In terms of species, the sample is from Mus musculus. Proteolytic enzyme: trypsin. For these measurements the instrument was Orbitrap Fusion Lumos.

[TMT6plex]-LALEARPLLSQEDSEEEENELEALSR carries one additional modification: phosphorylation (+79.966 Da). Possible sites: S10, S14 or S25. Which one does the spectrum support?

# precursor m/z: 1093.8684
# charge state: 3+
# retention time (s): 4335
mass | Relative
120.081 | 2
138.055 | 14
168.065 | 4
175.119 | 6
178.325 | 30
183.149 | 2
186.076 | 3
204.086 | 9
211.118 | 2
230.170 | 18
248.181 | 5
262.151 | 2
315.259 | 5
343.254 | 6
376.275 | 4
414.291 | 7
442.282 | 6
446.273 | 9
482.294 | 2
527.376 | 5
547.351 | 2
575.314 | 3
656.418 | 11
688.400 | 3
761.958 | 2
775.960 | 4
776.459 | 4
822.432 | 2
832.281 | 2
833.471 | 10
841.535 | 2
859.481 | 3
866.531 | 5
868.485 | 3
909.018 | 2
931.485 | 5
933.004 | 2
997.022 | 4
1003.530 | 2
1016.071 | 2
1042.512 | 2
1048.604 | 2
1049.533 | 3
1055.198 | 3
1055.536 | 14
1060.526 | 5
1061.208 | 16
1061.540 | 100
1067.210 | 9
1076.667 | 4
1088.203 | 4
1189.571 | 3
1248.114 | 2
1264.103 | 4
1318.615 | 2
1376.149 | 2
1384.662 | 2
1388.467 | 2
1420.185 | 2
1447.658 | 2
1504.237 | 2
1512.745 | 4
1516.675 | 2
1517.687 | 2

The observation of b(12)++ at 775.960 and b(13)++ at 833.471 is consistent with S14 and inconsistent with S10. The observation of y(4) at 446.273, y(8) at 931.485 and y(9) at 1060.526 is consistent with S14 and inconsistent with S25. Modified at S14: [TMT6plex]-LALEARPLLSQEDS[Phospho]EEEENELEALSR.

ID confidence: firm
Annotation: 1061.540 = b(17)-H3PO4++, 230.170 = whole tag, 1061.208 = parent-H3PO4+++, 656.418 = b(4), 833.471 = b(13)++, 446.273 = y(4), 414.291 = b(2), 343.254 = b(1), 175.119 = y(1), 442.282 = b(6)++, 527.376 = b(3), 315.259 = a(1), 866.531 = b(6)-NH3, 931.485 = y(8), 1060.526 = y(9), 776.459 = b(12)++ isotope, 997.022 = b(16)-H3PO4++, 1076.667 = b(8)-NH3, 775.960 = b(12)++, 688.400 = y(6), 575.314 = y(5), 1189.571 = y(10), 1517.687 = y(13)-H3PO4 isotope, 482.294 = b(7)-NH3++, 1420.185 = y(25)-H3PO4++, 1042.512 = y(9)-H2O, 547.351 = b(8)++, 1516.675 = y(13)-H3PO4, 1447.658 = y(12), 1318.615 = y(11), 1384.662 = y(24)-H3PO4++, 262.151 = y(2)